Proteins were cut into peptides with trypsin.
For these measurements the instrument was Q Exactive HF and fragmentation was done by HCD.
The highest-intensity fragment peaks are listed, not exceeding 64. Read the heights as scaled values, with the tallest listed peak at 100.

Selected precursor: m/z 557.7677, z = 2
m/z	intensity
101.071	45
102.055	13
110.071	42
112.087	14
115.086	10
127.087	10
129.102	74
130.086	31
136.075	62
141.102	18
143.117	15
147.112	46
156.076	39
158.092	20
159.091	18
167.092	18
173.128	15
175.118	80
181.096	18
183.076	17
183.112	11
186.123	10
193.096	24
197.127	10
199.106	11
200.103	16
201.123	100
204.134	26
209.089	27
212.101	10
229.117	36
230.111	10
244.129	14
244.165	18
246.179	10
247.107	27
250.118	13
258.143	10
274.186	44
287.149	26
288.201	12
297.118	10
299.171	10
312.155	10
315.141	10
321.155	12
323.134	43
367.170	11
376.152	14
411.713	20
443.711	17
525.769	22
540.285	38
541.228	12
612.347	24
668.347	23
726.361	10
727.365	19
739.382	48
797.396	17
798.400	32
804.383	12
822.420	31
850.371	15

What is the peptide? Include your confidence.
{"DLM(+15.99)AQHEVR": "very strong"}

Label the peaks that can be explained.
| m/z | ion |
|---|---|
| 101.071 | immonium Q |
| 102.055 | immonium E |
| 110.071 | immonium H |
| 112.087 | immonium R-NH3 |
| 158.092 | y1-NH3 |
| 175.118 | y1 |
| 201.123 | a2 |
| 229.117 | b2 |
| 274.186 | y2 |
| 312.155 | b3-CH4SO |
| 376.152 | b3 |
| 411.713 | y7-CH4SO^2 |
| 443.711 | y7^2 |
| 525.769 | precursor-CH4SO^2 |
| 540.285 | y4 |
| 668.347 | y5 |
| 739.382 | y6 |
| 822.420 | y7-CH4SO |

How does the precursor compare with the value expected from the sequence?
The m/z calculates to 557.7691, so the error is -2.6 ppm.

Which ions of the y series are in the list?
y1, y2, y4, y5, y6 and y7.

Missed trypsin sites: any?
None were missed.